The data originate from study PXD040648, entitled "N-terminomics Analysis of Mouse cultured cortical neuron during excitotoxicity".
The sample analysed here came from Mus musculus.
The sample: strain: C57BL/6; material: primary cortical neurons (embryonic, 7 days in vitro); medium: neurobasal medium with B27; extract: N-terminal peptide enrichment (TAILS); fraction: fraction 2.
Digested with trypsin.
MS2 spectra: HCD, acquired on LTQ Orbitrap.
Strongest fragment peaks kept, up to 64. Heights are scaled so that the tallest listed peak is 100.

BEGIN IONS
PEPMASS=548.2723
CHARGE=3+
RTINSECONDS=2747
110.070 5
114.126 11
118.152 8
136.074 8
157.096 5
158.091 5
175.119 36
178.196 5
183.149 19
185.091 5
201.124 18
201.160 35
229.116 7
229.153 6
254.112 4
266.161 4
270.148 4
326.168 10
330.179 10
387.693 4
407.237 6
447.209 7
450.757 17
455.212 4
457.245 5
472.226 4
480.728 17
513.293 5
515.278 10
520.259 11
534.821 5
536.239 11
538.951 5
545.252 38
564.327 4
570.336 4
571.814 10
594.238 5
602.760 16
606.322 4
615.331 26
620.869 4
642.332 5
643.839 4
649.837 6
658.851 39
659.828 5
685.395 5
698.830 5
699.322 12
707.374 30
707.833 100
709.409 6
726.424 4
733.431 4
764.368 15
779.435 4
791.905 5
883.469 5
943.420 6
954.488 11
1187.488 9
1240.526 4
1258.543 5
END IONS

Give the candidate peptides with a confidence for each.
[Dimethyl]-SIPLDEGEDEAQRR
Posterior probability: 0.90

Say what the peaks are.
158.091 → y1-NH3
175.119 → y1
201.124 → internal LD-CO
201.160 → a2
229.116 → internal LD
229.153 → b2
326.168 → internal PLD
330.179 → y5++
387.693 → y6++
455.212 → internal PLDE
480.728 → y8++
513.293 → y4-NH3
536.239 → y9-H2O++
545.252 → y9++
594.238 → y10-NH3++
602.760 → y10++
642.332 → y5-NH3
698.830 → y12-H2O++
699.322 → y12-NH3++
707.833 → y12++
764.368 → y13++
943.420 → y8-NH3
1187.488 → y10-NH3

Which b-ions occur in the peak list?
b2.

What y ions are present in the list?
y1, y5, y6, y8, y9, y10, y12 and y13.

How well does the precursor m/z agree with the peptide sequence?
Calculation gives m/z 548.2726, hence an error of -0.5 ppm.

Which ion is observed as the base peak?
The ion y12++ accounts for m/z 707.833: the last 12 residues (PLDEGEDEAQRR), charge 2+.